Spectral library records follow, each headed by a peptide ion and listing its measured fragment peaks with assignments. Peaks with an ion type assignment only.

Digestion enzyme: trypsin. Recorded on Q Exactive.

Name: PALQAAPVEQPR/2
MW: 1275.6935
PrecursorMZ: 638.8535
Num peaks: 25
101.0720 7 imm(Q)
141.1031 28 a2
169.0982 72 b2
175.1208 6 y1
226.1206 7 int. QP
242.1509 12 int. LQ
271.1439 5 int. QAA
272.1736 8 y2
282.1828 36 b3
313.1895 11 int. ALQ
363.2036 6 y6 2+
384.2267 5 int. ALQA
400.2333 11 y3
410.2429 20 b4
481.2813 18 b5
489.2662 7 y9-H2O 2+
524.3264 5 a6
552.3160 11 b6
725.3986 100 y6
796.4363 52 y7
867.4740 64 y8
978.5000 8 y9-NH3
995.5326 43 y9
1108.6222 21 y10
1179.6456 7 y11
How sure: firm, 99%

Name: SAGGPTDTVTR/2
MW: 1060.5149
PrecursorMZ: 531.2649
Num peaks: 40
87.0562 6 int. GG-CO
115.0511 4 int. GG
127.0871 5 int. GP-CO
129.0664 2 int. AG
131.0823 100 a2
155.0823 6 int. GP
159.0773 66 b2
171.1136 5 int. PT-CO
175.1199 28 y1
186.0887 3 int. AGG
198.0889 4 b3-H2O
199.1087 6 int. PT
212.1043 3 int. GGP
216.0990 15 b3
245.1253 6 a4
255.1094 5 b4-H2O
256.1310 2 int. GPT
273.1204 13 b4
276.1686 9 y2
313.1514 4 int. GGPT
314.1364 3 int. PTD
337.6785 8 y6-H2O 2+
375.2373 7 y3
386.2053 15 y7-H2O 2+
395.2108 97 y7 2+
414.7162 12 y8-H2O 2+
423.7220 10 y8 2+
443.2277 17 y9-H2O 2+
452.2318 5 y9 2+
476.2855 29 y4
487.7508 2 y10 2+
591.3132 32 y5
674.3483 2 y6-H2O
692.3608 32 y6
771.4056 4 y7-H2O
789.4141 61 y7
846.4356 24 y8
885.4424 3 y9-H2O
886.4300 3 y9-NH3
903.4576 87 y9
How sure: firm, 99%